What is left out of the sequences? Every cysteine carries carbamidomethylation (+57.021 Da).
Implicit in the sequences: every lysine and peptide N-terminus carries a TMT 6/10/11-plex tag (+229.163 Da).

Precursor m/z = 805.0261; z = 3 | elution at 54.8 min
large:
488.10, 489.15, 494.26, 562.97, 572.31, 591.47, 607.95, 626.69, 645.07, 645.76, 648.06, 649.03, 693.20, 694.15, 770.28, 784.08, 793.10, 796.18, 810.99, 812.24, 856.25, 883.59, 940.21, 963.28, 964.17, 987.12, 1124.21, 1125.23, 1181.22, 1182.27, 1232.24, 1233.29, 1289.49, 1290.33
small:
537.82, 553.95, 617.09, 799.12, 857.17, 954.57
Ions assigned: 562.97 [y9++], 591.47 [y10++], 488.10 [y4], 883.59 [b14++], 648.06 [y5], 963.28 [b15++], 1124.21 [y9], 645.07 [b10++], 770.28 [y14-H2O++], 1181.22 [y10], 1182.27 [y10 iso1], 810.99 [y6], 489.15 [y4 iso1], 1289.49 [b10], 987.12 [b6], 1125.23 [y9 iso1], 693.20 [b4], 1232.24 [b9], 856.25 [b5], 626.69 [y11++], 1290.33 [b10 iso1], 494.26 [b6++], 649.03 [y5 iso1], 940.21 [y7], 857.17 [b5 iso1], 617.09 [b9++], 799.12 [precursor-H2O+++]
Proposed peptides:
* TQSFYMSSAGPSEYCPSER (0.99)
Modifications: only the fixed ones
Chemical formula: C100[13C]4H154N25[15N]O36S2
Calculated mass: 2412.0565 Da
Intensity explained: 70%
From protein: Protein spire homolog 1 (Spire1, Q52KF3)
Protein positions: 575-593
Organism: Mus musculus

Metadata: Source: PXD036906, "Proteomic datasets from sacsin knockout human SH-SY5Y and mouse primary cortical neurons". The sample derives from Mus musculus. Digestion: trypsin. Fragmentation by CID. Fragments were measured at unit resolution, so match them within 0.5 m/z.